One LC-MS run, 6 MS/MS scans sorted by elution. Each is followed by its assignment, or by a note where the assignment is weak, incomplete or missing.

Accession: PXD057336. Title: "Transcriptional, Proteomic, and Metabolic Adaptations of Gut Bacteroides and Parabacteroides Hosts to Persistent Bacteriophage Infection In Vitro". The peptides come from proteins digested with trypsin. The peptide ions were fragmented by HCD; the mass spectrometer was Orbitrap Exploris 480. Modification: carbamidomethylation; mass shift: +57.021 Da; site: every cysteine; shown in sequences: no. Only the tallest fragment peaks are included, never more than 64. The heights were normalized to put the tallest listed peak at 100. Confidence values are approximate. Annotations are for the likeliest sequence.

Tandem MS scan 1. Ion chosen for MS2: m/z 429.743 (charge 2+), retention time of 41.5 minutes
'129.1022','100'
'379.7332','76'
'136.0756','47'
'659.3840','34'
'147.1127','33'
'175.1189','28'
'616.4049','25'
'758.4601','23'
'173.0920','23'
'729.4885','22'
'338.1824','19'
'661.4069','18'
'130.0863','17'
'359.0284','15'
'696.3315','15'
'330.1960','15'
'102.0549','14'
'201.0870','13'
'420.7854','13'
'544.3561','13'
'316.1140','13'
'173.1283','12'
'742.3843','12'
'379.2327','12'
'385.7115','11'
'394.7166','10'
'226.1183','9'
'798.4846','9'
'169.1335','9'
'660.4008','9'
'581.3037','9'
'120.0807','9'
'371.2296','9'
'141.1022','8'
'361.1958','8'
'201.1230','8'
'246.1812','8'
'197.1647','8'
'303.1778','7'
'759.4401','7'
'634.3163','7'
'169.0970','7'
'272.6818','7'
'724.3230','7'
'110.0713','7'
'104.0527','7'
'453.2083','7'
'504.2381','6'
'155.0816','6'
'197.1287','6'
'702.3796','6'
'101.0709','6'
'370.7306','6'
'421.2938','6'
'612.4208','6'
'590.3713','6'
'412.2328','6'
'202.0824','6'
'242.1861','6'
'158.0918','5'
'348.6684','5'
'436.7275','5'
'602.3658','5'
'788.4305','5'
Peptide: no confident match

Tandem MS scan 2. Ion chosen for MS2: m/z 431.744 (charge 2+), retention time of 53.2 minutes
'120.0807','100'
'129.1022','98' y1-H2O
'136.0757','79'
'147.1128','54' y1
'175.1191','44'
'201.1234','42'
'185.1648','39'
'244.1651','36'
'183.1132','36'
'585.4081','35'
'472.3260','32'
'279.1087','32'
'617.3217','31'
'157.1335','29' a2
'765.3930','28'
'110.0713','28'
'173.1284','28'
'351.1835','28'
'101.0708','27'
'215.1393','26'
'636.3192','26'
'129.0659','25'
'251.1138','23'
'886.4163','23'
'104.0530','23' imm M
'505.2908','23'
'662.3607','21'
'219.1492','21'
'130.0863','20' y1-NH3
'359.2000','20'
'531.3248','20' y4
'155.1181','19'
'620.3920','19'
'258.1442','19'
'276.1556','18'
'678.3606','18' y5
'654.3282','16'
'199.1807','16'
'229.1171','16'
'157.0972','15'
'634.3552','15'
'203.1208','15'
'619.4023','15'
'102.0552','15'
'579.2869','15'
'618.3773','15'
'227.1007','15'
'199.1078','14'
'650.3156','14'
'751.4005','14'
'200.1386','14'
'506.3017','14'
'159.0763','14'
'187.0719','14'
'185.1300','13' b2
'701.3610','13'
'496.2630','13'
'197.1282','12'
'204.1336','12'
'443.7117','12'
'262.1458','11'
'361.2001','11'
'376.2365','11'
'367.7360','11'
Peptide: LAM[Oxidation]RDLK (confidence 0.35)

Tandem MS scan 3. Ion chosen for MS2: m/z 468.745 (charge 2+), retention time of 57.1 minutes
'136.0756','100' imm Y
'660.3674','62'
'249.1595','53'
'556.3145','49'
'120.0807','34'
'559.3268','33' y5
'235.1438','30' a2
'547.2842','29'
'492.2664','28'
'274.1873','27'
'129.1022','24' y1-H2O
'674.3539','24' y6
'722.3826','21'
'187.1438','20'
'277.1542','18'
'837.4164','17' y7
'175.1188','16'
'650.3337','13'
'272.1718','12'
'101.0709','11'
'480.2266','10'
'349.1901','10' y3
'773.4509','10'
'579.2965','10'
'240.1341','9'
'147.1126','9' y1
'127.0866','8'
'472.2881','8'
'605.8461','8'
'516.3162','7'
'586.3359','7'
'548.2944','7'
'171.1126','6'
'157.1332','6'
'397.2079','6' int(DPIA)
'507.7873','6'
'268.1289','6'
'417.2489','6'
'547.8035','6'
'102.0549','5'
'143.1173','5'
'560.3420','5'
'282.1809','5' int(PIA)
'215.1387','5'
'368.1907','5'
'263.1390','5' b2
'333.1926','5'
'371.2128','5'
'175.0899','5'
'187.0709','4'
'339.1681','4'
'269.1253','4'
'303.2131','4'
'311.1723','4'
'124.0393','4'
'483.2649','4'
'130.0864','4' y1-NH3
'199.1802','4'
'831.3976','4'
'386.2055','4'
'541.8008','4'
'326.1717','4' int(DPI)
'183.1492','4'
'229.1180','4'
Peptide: VYDPIAMK (confidence 0.85)
Bonds covered: 5 of 7

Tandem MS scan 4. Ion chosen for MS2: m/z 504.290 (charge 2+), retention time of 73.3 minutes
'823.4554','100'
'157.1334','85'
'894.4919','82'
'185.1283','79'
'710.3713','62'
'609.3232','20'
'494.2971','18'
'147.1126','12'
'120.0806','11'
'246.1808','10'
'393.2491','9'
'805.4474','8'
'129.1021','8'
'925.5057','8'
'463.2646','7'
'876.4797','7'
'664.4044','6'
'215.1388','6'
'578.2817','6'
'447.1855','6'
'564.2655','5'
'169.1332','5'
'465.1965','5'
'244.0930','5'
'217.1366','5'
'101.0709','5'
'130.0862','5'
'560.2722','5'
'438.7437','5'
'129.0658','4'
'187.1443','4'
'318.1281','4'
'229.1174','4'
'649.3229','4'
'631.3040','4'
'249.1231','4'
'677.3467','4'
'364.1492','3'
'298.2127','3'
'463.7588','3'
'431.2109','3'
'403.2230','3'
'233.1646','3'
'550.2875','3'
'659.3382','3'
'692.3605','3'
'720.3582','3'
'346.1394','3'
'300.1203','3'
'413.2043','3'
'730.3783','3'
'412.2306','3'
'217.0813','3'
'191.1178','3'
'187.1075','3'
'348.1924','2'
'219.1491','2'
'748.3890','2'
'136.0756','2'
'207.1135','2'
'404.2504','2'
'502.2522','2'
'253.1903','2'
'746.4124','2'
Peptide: no reliable match

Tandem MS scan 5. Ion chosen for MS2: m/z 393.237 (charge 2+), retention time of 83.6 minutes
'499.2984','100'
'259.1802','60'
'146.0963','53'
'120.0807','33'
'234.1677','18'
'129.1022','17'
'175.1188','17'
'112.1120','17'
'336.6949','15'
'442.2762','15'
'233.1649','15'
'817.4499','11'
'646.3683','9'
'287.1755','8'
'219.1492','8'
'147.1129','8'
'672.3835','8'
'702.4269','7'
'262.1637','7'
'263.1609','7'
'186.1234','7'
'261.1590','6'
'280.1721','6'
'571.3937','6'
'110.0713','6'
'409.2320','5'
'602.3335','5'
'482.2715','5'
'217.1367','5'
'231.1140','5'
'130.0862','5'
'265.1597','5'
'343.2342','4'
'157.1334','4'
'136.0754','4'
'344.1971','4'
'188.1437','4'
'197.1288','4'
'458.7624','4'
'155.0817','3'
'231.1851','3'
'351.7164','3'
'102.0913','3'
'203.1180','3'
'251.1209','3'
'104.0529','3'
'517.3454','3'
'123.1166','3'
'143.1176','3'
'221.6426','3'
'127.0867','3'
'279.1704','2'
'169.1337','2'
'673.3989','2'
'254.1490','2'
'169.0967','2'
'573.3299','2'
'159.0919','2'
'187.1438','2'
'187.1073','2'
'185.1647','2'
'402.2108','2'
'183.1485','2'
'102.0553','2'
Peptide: none found

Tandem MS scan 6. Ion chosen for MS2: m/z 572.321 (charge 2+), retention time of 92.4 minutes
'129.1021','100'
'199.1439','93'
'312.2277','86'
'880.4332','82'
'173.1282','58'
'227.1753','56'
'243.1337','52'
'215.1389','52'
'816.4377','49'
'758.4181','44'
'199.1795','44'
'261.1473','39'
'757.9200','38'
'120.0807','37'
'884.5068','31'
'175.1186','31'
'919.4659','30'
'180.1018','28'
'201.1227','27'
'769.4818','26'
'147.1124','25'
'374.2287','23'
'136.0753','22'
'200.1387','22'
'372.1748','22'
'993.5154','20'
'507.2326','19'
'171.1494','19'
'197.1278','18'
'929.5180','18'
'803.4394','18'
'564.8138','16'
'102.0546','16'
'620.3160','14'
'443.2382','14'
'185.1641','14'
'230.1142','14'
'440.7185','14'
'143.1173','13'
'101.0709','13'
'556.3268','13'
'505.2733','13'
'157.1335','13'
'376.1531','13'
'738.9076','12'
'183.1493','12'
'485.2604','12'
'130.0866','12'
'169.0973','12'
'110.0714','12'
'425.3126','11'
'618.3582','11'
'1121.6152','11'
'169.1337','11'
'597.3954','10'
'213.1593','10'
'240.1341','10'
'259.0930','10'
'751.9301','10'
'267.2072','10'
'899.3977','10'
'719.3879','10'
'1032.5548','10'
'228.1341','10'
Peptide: no reliable match